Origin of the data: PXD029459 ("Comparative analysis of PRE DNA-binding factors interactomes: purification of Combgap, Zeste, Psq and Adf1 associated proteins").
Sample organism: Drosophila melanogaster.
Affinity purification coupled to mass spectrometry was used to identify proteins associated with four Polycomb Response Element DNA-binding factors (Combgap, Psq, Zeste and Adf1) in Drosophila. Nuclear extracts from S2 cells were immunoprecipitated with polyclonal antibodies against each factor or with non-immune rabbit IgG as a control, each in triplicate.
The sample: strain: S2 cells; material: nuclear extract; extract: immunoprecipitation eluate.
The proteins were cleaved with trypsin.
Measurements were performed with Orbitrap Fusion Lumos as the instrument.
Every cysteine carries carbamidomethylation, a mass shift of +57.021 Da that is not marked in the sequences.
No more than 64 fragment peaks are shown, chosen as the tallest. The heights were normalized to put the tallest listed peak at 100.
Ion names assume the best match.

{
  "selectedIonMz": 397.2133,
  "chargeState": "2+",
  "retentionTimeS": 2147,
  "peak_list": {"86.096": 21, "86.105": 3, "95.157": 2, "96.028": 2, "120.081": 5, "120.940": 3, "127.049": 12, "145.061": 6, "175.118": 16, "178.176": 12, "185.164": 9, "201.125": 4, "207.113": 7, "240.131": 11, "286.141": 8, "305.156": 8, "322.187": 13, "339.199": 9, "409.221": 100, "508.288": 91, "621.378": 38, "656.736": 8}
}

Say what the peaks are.
Imm-L/I (86.096), Imm-F (120.081), a2 (145.061), y1 (175.118), b3 (286.141), y2-NH3 (305.156), y2 (322.187), y3 (409.221), y4 (508.288), y5 (621.378)

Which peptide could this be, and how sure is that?
GDLVSFR (confidence 0.99)

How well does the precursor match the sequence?
Theoretical m/z 397.2138; mass error -1.2 ppm.